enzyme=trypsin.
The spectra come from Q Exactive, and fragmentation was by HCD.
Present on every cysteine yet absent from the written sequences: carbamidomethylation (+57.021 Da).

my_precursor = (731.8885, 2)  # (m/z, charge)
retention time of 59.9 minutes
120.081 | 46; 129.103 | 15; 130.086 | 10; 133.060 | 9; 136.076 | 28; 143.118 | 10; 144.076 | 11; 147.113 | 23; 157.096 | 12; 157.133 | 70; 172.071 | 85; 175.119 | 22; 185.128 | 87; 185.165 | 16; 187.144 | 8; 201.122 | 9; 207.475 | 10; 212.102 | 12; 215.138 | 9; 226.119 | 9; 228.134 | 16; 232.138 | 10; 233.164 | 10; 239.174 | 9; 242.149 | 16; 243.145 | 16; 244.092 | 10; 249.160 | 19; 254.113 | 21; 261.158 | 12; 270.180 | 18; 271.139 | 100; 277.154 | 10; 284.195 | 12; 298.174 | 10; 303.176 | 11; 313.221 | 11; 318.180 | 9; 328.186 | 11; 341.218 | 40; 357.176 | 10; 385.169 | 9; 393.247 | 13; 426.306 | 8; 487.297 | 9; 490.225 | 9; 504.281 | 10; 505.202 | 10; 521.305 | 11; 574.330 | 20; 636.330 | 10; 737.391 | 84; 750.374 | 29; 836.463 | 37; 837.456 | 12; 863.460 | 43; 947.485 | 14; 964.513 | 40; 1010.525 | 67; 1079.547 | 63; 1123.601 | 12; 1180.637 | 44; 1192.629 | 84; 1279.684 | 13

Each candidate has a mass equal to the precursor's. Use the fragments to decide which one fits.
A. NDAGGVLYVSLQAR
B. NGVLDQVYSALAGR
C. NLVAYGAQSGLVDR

Option B. Series b and y, matched ions: 4 for A, 12 for B and 2 for C.

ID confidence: very strong
Identified fragments:
129.103	GV-CO internal
136.076	imm. Y
144.076	a2
157.096	GV internal
157.133	AL-CO internal
172.071	b2
175.119	y1
185.128	AL internal
228.134	QV internal
232.138	y2
242.149	LAG internal
243.145	a3
244.092	DQ internal
254.113	b3-NH3
270.180	GVL internal
271.139	b3
303.176	y3
328.186	VLD internal
357.176	LDQ internal
487.297	y5
574.330	y6
737.391	y7
836.463	y8
947.485	y9-NH3
964.513	y9
1079.547	y10
1192.629	y11